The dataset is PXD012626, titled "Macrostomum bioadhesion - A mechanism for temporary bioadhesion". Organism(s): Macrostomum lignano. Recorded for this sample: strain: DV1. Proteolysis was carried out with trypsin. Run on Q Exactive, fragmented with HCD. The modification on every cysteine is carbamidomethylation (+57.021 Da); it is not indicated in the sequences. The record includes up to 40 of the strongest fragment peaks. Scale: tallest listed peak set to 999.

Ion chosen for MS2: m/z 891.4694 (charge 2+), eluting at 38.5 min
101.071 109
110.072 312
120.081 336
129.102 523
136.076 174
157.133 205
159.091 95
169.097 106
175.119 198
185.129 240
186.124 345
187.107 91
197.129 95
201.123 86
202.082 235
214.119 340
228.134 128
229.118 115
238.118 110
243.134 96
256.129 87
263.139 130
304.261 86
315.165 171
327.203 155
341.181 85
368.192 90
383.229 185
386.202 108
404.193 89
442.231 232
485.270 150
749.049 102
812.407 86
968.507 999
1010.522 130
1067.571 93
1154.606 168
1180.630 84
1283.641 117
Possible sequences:
- ALSNLESVPGGFGHLQR (prob. 90%)
Elemental formula: C78H124N24O24
Calculated monoisotopic mass: 1780.9220 Da
Matched intensity: 44%
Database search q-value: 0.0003
Order not fixed by the main ion series: A1-L2, S3-N4, V8-G10, G11-Q16
What each peak is: 101.071 (imm(Q)), 110.072 (imm(H)), 120.081 (imm(F)), 157.133 (a2), 175.119 (y1), 185.129 (b2), 315.165 (int LSN), 341.181 (int SVPG), 368.192 (b4-H2O), 386.202 (b4), 968.507 (b10), 1067.571 (y10), 1154.606 (y11), 1283.641 (y12)